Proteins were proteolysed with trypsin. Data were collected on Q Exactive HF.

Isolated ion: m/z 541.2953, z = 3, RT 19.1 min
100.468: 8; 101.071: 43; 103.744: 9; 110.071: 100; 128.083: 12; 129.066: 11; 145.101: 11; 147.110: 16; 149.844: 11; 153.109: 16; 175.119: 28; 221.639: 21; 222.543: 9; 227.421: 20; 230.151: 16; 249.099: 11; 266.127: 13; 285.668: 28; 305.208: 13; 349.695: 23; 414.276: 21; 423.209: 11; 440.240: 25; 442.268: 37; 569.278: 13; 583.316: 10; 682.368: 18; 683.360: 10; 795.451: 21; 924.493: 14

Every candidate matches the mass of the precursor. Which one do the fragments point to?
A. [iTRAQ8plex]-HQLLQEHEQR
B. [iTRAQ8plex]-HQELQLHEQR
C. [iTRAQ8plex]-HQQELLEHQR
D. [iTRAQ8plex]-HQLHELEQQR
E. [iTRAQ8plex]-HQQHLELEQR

Final answer: C, [iTRAQ8plex]-HQQELLEHQR.

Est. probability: 0.99
What each peak is: 101.071 is immonium Q, 110.071 is immonium H, 175.119 is y1, 221.639 is b1^2, 266.127 is HQ internal, 285.668 is b2^2, 349.695 is b3^2, 414.276 is a1, 423.209 is y3-NH3, 440.240 is y3, 442.268 is b1, 569.278 is y4, 583.316 is b7-NH3^2, 682.368 is y5, 795.451 is y6, 924.493 is y7